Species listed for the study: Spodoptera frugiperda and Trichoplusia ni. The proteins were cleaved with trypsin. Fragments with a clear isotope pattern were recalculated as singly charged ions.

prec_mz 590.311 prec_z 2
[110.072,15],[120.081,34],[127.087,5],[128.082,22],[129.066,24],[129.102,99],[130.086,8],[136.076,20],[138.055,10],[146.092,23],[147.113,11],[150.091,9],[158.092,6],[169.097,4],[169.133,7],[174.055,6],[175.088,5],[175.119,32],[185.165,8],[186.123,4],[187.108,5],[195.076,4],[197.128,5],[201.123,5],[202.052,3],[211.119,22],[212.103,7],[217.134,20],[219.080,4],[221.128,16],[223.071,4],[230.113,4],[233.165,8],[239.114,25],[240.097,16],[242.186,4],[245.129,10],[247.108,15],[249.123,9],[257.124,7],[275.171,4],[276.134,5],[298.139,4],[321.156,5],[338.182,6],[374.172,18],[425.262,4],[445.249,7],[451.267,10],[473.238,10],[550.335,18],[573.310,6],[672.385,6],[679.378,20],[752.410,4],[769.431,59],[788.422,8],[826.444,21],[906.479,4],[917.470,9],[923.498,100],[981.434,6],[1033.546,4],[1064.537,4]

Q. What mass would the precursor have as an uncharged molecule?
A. 1178.607 Da, i.e. (m/z − 1.00728) × 2.

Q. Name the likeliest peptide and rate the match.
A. QQPFEVLYR, very strong

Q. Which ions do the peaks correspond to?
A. 923.498 y7; 120.081 immonium F; 175.119 y1; 239.114 b2-H2O; 826.444 y6; 136.076 immonium Y; 679.378 y5; 374.172 int(PFE); 550.335 y4; 240.097 b2-NH3; 451.267 y3; 473.238 int(PFEV); 257.124 b2; 338.182 y2; 158.092 y1-NH3; 321.156 y2-NH3; 906.479 y7-NH3; 1033.546 y8-H2O

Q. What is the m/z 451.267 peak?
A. The peak at m/z 451.267 is the ion y3, which here means the last 3 residues (LYR), charge 1+.

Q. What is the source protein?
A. Transmembrane GTPase Marf (LOC118267178, A0A9R0D1H1, Spodoptera frugiperda), residues 526 to 534 (shared; other genes: 2).